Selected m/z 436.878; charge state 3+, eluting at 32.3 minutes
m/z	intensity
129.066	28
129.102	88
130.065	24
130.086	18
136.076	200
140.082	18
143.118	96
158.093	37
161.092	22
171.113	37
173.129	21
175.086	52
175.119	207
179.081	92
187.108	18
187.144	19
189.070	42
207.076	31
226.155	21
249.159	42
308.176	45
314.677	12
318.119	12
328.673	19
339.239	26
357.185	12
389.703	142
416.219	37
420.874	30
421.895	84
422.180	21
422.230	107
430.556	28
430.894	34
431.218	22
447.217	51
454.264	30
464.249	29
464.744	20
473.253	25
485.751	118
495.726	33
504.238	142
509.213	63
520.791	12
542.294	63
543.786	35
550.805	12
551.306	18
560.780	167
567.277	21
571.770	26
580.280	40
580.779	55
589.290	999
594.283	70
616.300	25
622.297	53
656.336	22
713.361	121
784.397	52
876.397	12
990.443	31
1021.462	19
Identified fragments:
175.119 y1 +R
422.180 y3 +SC[Carbamidomethyl]
509.213 y4 +S
622.297 y5 +L
389.703 y6(2+) +R
447.217 y7(2+) +D
504.238 y8(2+) +N
560.780 y9(2+) +L
589.290 y10(2+) +G
189.070 b2 +MG
158.093 y1-NH3
318.119 y2-NH3
876.397 y7-NH3
990.443 y8-NH3
495.726 y8-NH3(2+)
580.280 y10-H2O(2+)
580.779 y10-NH3(2+)
143.118 int(GL-CO)
171.113 int(GL)
Proposed peptide: MGLNDRLSSC[Carbamidomethyl]R
Conf.: secure
Calculated monoisotopic mass: 1307.6074 Da | Protein match: Gamma-crystallin S (CRYGS, P22914) | Taxon: Homo sapiens | Specificity: one end was not made by the enzyme | Order not shown by the fragments: S9-C10

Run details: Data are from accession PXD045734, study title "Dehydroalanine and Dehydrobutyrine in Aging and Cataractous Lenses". The specimen is from Homo sapiens. Recorded for this sample: material: lens fiber cells; extract: urea-insoluble fraction; lens region: outer nucleus. The digestion used trypsin. Fragment spectra were generated by HCD and measured on Q Exactive.